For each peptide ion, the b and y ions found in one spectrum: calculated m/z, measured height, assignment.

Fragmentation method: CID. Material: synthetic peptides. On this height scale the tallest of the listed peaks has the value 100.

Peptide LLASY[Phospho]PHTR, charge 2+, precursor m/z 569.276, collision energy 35
1024.461 | 2 [y8]
963.434 | 4 [b8]
911.377 | 63 [y7]
862.386 | 4 [b7]
840.340 | 33 [y6]
753.308 | 10 [y5]
628.274 | 13 [b5]
512.734 | 20 [y8^2+]
510.278 | 50 [y4]
482.220 | 2 [b8^2+]
456.192 | 100 [y7^2+]
420.674 | 8 [y6^2+]
413.226 | 3 [y3]
385.245 | 3 [b4]
377.158 | 2 [y5^2+]
298.213 | 7 [b3]
276.167 | 2 [y2]
227.175 | 17 [b2]
175.119 | 3 [y1]

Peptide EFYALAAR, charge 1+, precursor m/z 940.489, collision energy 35
811.446 | 100 [y7]
766.377 | 5 [b7]
695.340 | 8 [b6]
664.378 | 6 [y6]
624.303 | 8 [b5]
511.219 | 19 [b4]
501.314 | 4 [y5]
440.182 | 6 [b3]
430.277 | 2 [y4]
317.193 | 2 [y3]

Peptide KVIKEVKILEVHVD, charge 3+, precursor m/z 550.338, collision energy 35
1180.657 | 1 [y10]
1051.615 | 1 [y9]
952.546 | 2 [y8]
825.556 | 17 [b7]
824.451 | 25 [y7]
760.956 | 66 [y13^2+]
758.485 | 16 [b13^2+]
711.367 | 79 [y6]
708.951 | 100 [b12^2+]
697.461 | 11 [b6]
654.880 | 21 [y11^2+]
640.421 | 11 [b11^2+]
598.283 | 30 [y5]
590.887 | 15 [b10^2+]
526.366 | 36 [b9^2+]
476.777 | 8 [y8^2+]
469.241 | 38 [y4]
413.281 | 17 [b7^2+]
412.729 | 2 [y7^2+]
370.172 | 8 [y3]
356.187 | 2 [y6^2+]
349.234 | 1 [b6^2+]
341.255 | 5 [b3]
235.178 | 1 [b4^2+]
233.113 | 9 [y2]
228.171 | 4 [b2]

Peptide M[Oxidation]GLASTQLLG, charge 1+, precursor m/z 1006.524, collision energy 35
931.492 | 100 [b9]
818.408 | 39 [b8]
802.467 | 2 [y8]
705.324 | 8 [b7]
689.383 | 4 [y7]
618.346 | 2 [y6]
577.265 | 2 [b6]
531.314 | 2 [y5]
476.217 | 2 [b5]
430.266 | 2 [y4]
389.185 | 2 [b4]

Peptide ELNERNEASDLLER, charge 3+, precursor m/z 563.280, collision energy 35
956.443 | 2 [b8]
803.426 | 26 [y7]
779.895 | 3 [y13^2+]
757.360 | 7 [b13^2+]
756.363 | 5 [b6]
732.389 | 100 [y6]
723.353 | 56 [y12^2+]
692.839 | 8 [b12^2+]
666.331 | 8 [y11^2+]
645.357 | 38 [y5]
642.321 | 3 [b5]
636.297 | 10 [b11^2+]
601.810 | 13 [y10^2+]
579.755 | 11 [b10^2+]
530.330 | 34 [y4]
523.759 | 18 [y9^2+]
522.241 | 11 [b9^2+]
486.219 | 10 [b4]
478.725 | 25 [b8^2+]
443.207 | 10 [b7^2+]
417.246 | 69 [y3]
402.217 | 5 [y7^2+]
378.685 | 2 [b6^2+]
366.698 | 11 [y6^2+]
357.177 | 5 [b3]
323.182 | 2 [y5^2+]
304.162 | 21 [y2]
265.668 | 3 [y4^2+]
243.134 | 3 [b2]
175.119 | 3 [y1]

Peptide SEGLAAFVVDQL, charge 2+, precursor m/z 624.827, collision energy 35
1117.552 | 3 [b11]
1032.572 | 2 [y10]
989.494 | 100 [b10]
874.467 | 1 [b9]
862.467 | 66 [y8]
791.430 | 33 [y7]
775.398 | 3 [b8]
573.324 | 3 [y5]
529.262 | 2 [b6]
474.256 | 2 [y4]
458.225 | 27 [b5]
387.187 | 22 [b4]
375.187 | 2 [y3]
274.103 | 5 [b3]
260.160 | 21 [y2]

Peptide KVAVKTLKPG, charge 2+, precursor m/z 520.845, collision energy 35
912.588 | 22 [y9]
868.598 | 100 [b8]
813.519 | 47 [y8]
742.482 | 12 [y7]
740.503 | 40 [b7]
643.414 | 24 [y6]
627.419 | 4 [b6]
526.371 | 6 [b5]
515.319 | 2 [y5]
483.329 | 9 [b9^2+]
456.797 | 42 [y9^2+]
434.803 | 17 [b8^2+]
414.271 | 5 [y4]
407.263 | 15 [y8^2+]
398.276 | 13 [b4]
371.745 | 3 [y7^2+]
370.755 | 6 [b7^2+]
322.211 | 1 [y6^2+]
314.213 | 2 [b6^2+]
301.187 | 8 [y3]
299.208 | 5 [b3]
228.171 | 5 [b2]
173.092 | 44 [y2]

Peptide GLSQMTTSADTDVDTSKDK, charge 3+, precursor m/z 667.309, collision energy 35
915.407 | 100 [y17^2+]
907.437 | 3 [y8]
877.408 | 1 [b9]
871.891 | 21 [y16^2+]
807.862 | 64 [y15^2+]
742.342 | 63 [y14^2+]
693.341 | 2 [y6]
691.818 | 9 [y13^2+]
641.294 | 9 [y12^2+]
618.292 | 3 [b6]
597.778 | 6 [y11^2+]
562.259 | 2 [y10^2+]
517.244 | 7 [b5]
504.746 | 2 [y9^2+]
386.203 | 2 [b4]
258.145 | 3 [b3]

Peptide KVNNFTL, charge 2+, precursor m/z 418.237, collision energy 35
704.373 | 100 [b6]
608.304 | 7 [y5]
603.325 | 29 [b5]
494.261 | 6 [y4]
456.257 | 26 [b4]
380.218 | 25 [y3]
352.690 | 31 [b6^2+]
342.214 | 5 [b3]
302.166 | 2 [b5^2+]
233.150 | 19 [y2]
228.171 | 5 [b2]
132.102 | 19 [y1]

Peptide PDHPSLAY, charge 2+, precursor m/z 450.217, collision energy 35
718.352 | 100 [b7]
687.346 | 1 [y6]
647.315 | 26 [b6]
550.287 | 32 [y5]
534.231 | 7 [b5]
366.202 | 2 [y3]
359.680 | 55 [b7^2+]
350.146 | 25 [b3]
324.161 | 6 [b6^2+]
267.619 | 1 [b5^2+]
253.118 | 22 [y2]
213.087 | 2 [b2]
182.081 | 71 [y1]

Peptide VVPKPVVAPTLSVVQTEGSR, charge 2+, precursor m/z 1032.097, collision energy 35
1639.901 | 34 [y16]
1542.849 | 1 [y15]
1443.780 | 8 [y14]
1344.712 | 19 [y13]
1273.675 | 35 [y12]
1188.735 | 1 [b12]
988.619 | 3 [b10]
982.562 | 2 [y19^2+]
962.490 | 3 [y9]
933.028 | 100 [y18^2+]
820.454 | 15 [y16^2+]
790.519 | 3 [b8]
776.390 | 2 [y7]
677.321 | 1 [y6]
521.345 | 4 [b5]
424.292 | 1 [b4]